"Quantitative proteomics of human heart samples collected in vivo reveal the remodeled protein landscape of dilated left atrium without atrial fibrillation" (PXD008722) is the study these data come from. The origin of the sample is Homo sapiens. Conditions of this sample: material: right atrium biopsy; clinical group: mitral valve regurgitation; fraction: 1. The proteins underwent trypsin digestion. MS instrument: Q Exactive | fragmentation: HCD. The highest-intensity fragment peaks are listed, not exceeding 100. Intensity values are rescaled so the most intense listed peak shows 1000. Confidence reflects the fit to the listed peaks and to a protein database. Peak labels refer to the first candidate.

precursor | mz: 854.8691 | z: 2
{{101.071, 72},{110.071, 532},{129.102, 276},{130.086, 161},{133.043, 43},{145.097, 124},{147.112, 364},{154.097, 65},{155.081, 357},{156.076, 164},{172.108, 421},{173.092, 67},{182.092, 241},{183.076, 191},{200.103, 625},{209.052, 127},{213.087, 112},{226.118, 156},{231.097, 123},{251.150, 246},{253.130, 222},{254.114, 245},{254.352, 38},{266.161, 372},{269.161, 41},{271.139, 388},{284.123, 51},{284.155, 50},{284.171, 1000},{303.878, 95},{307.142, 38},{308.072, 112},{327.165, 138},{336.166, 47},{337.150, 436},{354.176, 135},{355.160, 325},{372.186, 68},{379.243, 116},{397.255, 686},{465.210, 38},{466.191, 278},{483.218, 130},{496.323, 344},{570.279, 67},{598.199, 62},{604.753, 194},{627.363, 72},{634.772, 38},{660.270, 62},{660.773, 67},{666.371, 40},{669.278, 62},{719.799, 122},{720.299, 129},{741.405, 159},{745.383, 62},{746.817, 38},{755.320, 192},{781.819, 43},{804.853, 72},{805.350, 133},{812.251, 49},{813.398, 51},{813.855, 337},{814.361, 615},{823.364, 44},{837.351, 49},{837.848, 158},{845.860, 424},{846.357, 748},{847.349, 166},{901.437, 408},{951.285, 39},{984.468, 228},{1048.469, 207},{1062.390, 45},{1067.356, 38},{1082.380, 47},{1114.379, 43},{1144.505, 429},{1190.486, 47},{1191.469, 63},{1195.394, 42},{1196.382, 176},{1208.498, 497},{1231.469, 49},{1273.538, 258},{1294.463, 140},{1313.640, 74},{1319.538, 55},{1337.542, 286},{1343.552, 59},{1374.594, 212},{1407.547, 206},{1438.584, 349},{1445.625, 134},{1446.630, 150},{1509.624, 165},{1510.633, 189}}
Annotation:
147.112: y1 +K
284.171: y2 +H
397.255: y3 +L
496.323: y4 +V
627.363: y5 +M
741.405: y6 +N
901.437: y7 +C[Carbamidomethyl]
1048.469: y8 +M[Oxidation]
1208.498: y9 +C[Carbamidomethyl]
604.753: y9++
1337.542: y10 +E
669.278: y10++
1438.584: y11 +T
719.799: y11++
1509.624: y12 +A
755.320: y12++
200.103: b2 +QA
271.139: b3 +A
372.186: b4 +T
781.819: b13++
129.102: y1-H2O
130.086: y1-NH3
266.161: y2-H2O
379.243: y3-H2O
984.468: y8-CH4SO
1144.505: y9-CH4SO
1191.469: y9-NH3
1273.538: y10-CH4SO
1319.538: y10-H2O
660.270: y10-H2O++
1374.594: y11-CH4SO
1445.625: y12-CH4SO
182.092: b2-H2O
183.076: b2-NH3
253.130: b3-H2O
254.114: b3-NH3
354.176: b4-H2O
355.160: b4-NH3
483.218: b5-H2O
1195.394: b10-H2O
1196.382: b10-NH3
1294.463: b11-H2O
1407.547: b12-H2O
101.071: a1
172.108: a2
845.860: precursor-H2O++
846.357: precursor-NH3++
145.097: internal AT-CO
155.081: internal AT-H2O
173.092: internal AT
213.087: internal TE-H2O
231.097: internal TE
251.150: internal LH
308.072: internal C[Carbamidomethyl]M[Oxidation]
110.071: H immonium
133.043: C(cam) immonium
660.773: y10-H2O++ M+1
720.299: y11++ M+1
1446.630: y12-CH4SO M+1
1510.633: y12 M+1
Best candidate: QAATEC[Carbamidomethyl]M[Oxidation]C[Carbamidomethyl]NMVLHK
Assignment confidence: 99%
Monoisotopic mass: 1707.7201 Da
Source protein: Protein unc-45 homolog B (UNC45B, Q8IWX7)
Location: 779-792
Observed mass: 1707.724 Da
Order not fixed by the main ion series: Q1-A2